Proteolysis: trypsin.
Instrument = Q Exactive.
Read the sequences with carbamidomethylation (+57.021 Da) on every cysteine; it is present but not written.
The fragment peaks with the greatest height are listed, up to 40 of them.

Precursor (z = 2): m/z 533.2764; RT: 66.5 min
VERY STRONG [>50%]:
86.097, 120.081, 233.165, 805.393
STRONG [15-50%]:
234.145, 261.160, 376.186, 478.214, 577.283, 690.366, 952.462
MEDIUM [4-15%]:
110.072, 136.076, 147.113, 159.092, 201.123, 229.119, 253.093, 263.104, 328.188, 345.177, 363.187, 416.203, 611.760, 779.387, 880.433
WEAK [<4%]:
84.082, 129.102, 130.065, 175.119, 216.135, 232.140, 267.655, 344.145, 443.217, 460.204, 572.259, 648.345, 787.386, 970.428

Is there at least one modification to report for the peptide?
No, none to report.

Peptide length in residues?
The peptide is 9 residues long.

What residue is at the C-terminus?
K, that is, lysine.

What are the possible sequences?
{"LFDLVDESK": "very strong, 99%"}

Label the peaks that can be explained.
147.11 [y1 +K], 234.15 [y2 +S], 363.19 [y3 +E], 478.21 [y4 +D], 577.28 [y5 +V], 690.37 [y6 +L], 805.39 [y7 +D], 952.46 [y8 +F], 261.16 [b2 +LF], 376.19 [b3 +D], 129.10 [y1-18], 216.14 [y2-18], 345.18 [y3-18], 460.20 [y4-18], 787.39 [y7-18], 233.17 [a2], 201.12 [int. DL-28], 229.12 [int. DL], 263.10 [int. FD], 328.19 [int. DLV], 344.15 [int. VDE], 443.22 [int. DLVD], 84.08 [immonium K-17], 86.10 [immonium L/I], 120.08 [immonium F]

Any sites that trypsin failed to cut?
None present.

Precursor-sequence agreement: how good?
Calculated m/z: 533.2768; error: -0.7 ppm.

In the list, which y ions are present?
y1, y2, y3, y4, y5, y6, y7 and y8.